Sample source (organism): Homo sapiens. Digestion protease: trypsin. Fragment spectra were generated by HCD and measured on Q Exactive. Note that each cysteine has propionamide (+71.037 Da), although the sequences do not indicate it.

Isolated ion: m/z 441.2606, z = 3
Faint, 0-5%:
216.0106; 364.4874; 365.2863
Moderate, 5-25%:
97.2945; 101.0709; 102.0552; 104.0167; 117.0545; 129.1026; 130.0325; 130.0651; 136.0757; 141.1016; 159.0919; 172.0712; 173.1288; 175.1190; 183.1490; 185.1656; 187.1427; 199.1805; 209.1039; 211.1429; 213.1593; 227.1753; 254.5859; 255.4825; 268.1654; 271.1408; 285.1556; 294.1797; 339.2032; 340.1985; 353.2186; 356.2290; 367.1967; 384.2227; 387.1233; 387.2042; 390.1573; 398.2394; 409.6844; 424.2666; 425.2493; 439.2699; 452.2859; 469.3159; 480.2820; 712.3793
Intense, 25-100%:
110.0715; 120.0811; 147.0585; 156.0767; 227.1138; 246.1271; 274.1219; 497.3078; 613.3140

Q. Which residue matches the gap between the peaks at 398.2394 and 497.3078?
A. The separation is 99.0684, consistent with valine (V) at residue mass 99.0684.

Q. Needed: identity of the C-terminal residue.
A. Histidine, i.e. H.

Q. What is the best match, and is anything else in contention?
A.
- LLGNVLVCVLAH: 99%

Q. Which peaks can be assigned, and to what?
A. 110.07 is immonium H; 156.08 is y(1); 199.18 is a(2); 209.10 is y(2)-H2O; 227.11 is y(2); 227.18 is b(2); 271.14 is internal GNV; 285.16 is internal LGN; 340.20 is y(3); 384.22 is internal LGNV; 387.20 is internal LVC; 398.24 is b(4); 439.27 is y(4); 469.32 is a(5); 480.28 is b(5)-NH3; 497.31 is b(5); 613.31 is y(5); 712.38 is y(6)

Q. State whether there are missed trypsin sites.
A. There are none.

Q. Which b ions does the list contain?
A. b2, b4 and b5.

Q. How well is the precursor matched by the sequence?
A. Calc. m/z 441.2602, error +0.9 ppm.

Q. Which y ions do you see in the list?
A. y1, y2, y3, y4, y5 and y6.